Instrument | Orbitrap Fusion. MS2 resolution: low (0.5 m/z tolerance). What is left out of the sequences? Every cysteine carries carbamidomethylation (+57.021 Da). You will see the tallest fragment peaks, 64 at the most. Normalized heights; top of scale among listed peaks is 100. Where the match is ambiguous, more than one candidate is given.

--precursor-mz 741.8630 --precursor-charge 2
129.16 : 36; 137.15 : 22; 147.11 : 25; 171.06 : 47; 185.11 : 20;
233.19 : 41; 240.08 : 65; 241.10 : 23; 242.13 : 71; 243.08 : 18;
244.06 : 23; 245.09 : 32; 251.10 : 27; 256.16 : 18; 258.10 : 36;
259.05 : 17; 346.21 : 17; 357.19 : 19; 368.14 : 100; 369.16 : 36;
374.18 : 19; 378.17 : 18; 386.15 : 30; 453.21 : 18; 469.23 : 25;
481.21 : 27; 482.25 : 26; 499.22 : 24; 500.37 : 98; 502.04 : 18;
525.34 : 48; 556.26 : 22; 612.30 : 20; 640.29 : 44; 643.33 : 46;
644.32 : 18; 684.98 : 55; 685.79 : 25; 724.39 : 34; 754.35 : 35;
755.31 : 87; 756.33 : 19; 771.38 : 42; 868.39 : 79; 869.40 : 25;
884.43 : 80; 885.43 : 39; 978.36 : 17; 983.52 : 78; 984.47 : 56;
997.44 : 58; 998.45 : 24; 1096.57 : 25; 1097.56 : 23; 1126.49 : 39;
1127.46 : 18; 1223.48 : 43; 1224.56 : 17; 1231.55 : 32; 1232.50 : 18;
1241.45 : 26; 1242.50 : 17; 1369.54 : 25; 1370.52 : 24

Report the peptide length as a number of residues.
Residue count: 13.

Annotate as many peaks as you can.
185.11 is y1 +R(+10.01) | 378.17 is y3 +K(+8.01)G | 525.34 is y4 +F | 640.29 is y5 +D | 755.31 is y6 +D | 868.39 is y7 +I | 997.44 is y8 +E | 499.22 is y8++ | 1126.49 is y9 +E | 1369.54 is y12 +GAD | 171.06 is b2 +IG | 357.19 is b4 +AD | 1223.48 is b11-H2O | 242.13 is y2 or b3 | 612.30 is y10-H2O++ or b11-H2O++ | 1241.45 is y10 or b11 | 756.33 is y6 isotope | 869.40 is y7 isotope | 998.45 is y8 isotope | 1127.46 is y9 isotope | 1224.56 is b11-H2O isotope | 1370.52 is y12 isotope

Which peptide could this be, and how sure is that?
IGADEEIDDFK(+8.01)GR(+10.01) - confident, 99%

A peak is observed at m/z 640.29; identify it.
m/z 640.29 = y5; the last 5 residues (DFKGR), charge 1+.

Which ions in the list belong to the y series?
y1, y3, y4, y5, y6, y7, y8, y9 and y12.

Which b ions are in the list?
b2 and b4.

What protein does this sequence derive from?
Peptidyl-prolyl cis-trans isomerase-like 4 (PPIL4, Q8WUA2), residues 191 to 203.